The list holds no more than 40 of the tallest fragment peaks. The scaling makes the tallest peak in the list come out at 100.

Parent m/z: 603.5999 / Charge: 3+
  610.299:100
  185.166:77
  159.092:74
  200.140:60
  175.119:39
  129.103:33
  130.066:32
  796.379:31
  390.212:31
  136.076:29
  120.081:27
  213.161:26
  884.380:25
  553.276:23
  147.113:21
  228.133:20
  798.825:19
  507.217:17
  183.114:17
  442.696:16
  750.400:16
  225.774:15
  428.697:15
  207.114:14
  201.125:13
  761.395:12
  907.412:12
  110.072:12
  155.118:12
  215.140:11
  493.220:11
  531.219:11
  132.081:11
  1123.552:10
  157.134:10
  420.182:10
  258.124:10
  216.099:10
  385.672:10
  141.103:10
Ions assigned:
175.119,y1+
390.212,y3+
553.276,y4+
610.299,y5+
796.379,y6+
798.825,y12++
213.161,b2+
907.412,y7-H2O+
185.166,a2+
216.099,int SQ
258.124,int AW
136.076,imm(Y)
159.092,imm(W)
Interpretation: VIAWYDNEWGYSQR with a sodium ion in place of a proton (+21.982 Da); the site is not settled, high, 90%
Measured neutral mass: 1807.778 Da

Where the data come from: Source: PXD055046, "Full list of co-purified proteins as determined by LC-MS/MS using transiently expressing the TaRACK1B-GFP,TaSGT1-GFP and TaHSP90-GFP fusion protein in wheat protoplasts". The sample was taken from Triticum aestivum. Conditions of this sample: material: protoplasts; genotype: transient expression of TaSGT1-GFP; treatment: bait TaSGT1-GFP; time: 16 h after transfection; extract: immunoprecipitation eluate. The protease here was trypsin. MS2 fragmentation method: HCD.